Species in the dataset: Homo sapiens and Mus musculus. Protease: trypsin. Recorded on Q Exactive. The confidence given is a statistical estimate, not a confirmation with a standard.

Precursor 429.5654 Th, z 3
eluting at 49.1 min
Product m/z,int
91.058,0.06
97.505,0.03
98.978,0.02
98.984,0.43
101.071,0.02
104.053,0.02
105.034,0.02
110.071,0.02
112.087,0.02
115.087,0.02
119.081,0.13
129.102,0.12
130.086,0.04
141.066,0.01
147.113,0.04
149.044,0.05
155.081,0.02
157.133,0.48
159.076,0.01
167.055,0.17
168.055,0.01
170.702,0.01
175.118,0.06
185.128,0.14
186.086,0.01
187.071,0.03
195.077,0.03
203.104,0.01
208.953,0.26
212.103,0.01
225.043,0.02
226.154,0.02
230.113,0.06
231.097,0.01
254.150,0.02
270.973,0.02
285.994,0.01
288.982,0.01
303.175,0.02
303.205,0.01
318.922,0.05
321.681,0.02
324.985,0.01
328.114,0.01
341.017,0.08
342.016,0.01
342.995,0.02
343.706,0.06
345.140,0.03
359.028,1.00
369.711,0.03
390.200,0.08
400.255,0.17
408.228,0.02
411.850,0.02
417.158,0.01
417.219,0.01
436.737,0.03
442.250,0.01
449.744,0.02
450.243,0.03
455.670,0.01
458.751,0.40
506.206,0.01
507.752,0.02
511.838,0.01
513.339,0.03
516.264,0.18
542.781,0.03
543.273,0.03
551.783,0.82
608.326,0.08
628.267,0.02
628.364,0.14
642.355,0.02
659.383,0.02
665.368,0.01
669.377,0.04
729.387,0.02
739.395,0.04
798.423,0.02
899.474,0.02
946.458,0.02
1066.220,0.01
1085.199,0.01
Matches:
#1 ALADTENLRQR 0.99
PTMs: none
Molecular formula: C52H91N19O19
Cleavages seen: 8 of 10
Neutral mass: 1285.674 Da
Order not fixed by the main ion series: N7-R9
Explained peaks:
| m/z | ion |
|---|---|
| 101.071 | Imm-Q |
| 112.087 | Imm-R-NH3 |
| 157.133 | a2 |
| 175.118 | y1 |
| 185.128 | b2 |
| 303.175 | y2 |
| 343.706 | y5(2+) |
| 345.140 | internal-TEN |
| 408.228 | y6(2+) |
| 417.158 | internal-ADTE |
| 442.250 | y3-NH3 |
| 449.744 | y7-H2O(2+) |
| 458.751 | y7(2+) |
| 507.752 | y8-NH3(2+) |
| 516.264 | y8(2+) |
| 542.781 | y9-H2O(2+) |
| 543.273 | y9-NH3(2+) |
| 551.783 | y9(2+) |
| 608.326 | y10(2+) |
| 669.377 | y5-NH3 |
| 798.423 | y6-NH3 |
| 899.474 | y7-NH3 |